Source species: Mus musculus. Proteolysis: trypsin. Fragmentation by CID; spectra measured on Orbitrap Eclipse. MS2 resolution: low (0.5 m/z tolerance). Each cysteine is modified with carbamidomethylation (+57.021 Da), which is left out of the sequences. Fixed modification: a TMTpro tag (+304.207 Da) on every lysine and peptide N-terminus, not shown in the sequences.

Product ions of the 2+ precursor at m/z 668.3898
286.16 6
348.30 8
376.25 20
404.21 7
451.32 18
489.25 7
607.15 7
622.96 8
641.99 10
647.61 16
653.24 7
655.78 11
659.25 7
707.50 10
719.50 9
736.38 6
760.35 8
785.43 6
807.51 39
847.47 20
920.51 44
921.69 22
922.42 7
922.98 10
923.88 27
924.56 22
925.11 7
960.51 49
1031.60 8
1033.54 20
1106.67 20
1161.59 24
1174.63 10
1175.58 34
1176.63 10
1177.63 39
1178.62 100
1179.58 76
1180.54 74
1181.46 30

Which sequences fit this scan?
ALSCAILQR
Est. probability: 99%
Not ruled out: none

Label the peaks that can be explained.
960.51 -> y(8); 920.51 -> b(6); 807.51 -> b(5); 1161.59 -> b(8); 921.69 -> b(6) isotope; 376.25 -> b(1); 1033.54 -> b(7); 847.47 -> y(7); 760.35 -> y(6); 348.30 -> a(1); 489.25 -> b(2); 659.25 -> precursor-H2O^2; 736.38 -> b(4); 286.16 -> y(2)-NH3

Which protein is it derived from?
Rootletin (Crocc, Q8CJ40), residues 689 to 697.

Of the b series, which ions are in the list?
b1, b2, b4, b5, b6, b7 and b8.

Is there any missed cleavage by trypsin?
There are none.

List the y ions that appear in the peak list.
y6, y7 and y8.